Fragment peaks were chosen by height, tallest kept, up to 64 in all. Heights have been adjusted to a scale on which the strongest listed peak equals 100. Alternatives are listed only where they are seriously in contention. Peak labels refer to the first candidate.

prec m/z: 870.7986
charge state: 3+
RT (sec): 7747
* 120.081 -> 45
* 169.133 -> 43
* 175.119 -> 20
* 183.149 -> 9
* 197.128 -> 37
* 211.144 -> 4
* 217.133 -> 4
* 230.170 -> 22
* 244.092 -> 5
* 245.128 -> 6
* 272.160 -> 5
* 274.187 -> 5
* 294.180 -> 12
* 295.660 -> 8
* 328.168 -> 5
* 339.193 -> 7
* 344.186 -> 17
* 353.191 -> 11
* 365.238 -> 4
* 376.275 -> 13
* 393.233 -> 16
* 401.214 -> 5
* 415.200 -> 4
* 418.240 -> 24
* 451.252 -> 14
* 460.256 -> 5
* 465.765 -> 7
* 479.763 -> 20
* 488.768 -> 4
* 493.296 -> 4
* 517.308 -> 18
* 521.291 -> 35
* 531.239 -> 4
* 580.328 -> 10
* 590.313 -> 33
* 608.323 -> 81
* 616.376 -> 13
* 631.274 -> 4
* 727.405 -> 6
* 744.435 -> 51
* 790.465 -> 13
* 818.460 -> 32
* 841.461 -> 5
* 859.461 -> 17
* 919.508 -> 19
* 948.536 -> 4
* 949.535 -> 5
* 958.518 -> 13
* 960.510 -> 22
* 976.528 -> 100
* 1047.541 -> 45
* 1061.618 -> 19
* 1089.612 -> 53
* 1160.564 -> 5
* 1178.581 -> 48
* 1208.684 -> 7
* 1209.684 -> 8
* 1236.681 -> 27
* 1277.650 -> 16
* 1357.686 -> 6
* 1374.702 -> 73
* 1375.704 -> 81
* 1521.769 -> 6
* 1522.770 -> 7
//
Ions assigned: 175.119 = y1, 274.187 = y2, 418.240 = y4, 517.308 = y5, 616.376 = y6, 744.435 = y7, 859.461 = y8, 960.510 = y9, 1047.541 = y10, 1178.581 = y11, 1277.650 = y12, 1374.702 = y13, 1521.769 = y14, 393.233 = b1, 521.291 = b2, 608.323 = b3, 818.460 = b5, 919.508 = b6, 976.528 = b7, 1089.612 = b8, 1236.681 = b9, 401.214 = y4-NH3, 727.405 = y7-NH3, 1160.564 = y11-H2O, 1357.686 = y13-NH3, 590.313 = b3-H2O, 958.518 = b7-H2O, 365.238 = a1, 493.296 = a2, 580.328 = a3, 790.465 = a5, 948.536 = a7, 1061.618 = a8, 1208.684 = a9, 169.133 = internal-PV-CO, 183.149 = internal-PI-CO, 197.128 = internal-PV, 211.144 = internal-PI, 217.133 = internal-FP-CO, 244.092 = internal-DQ, 245.128 = internal-FP, 272.160 = internal-ITG, 328.168 = internal-PVM, 415.200 = internal-PVMS, 631.274 = internal-PVMSTD, 120.081 = immonium F, 230.170 = tag ion, 949.535 = a7 13C, 1209.684 = a9 13C, 1375.704 = y13 13C, 1522.770 = y14 13C
Sequence: [TMT6plex]-YQSPITGLFPVMSTDQVVGSVR
Confidence: secure, 99%
Molecular formula: C114[13C]4H189N28[15N]O35S
Calculated monoisotopic mass: 2609.3726 Da
Mass error: +0.5 ppm
Explained intensity: 90%
Neutral mass: 2609.374 Da

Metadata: Source organism: Drosophila melanogaster. Sample details: run type: fraction series; strain: w1118; material: thorax (skeletal muscle), male; mixed conditions: age 1 week and 8 weeks; fraction: 9. Digest: trypsin. The instrument in this experiment was Orbitrap Fusion; ions were fragmented by HCD.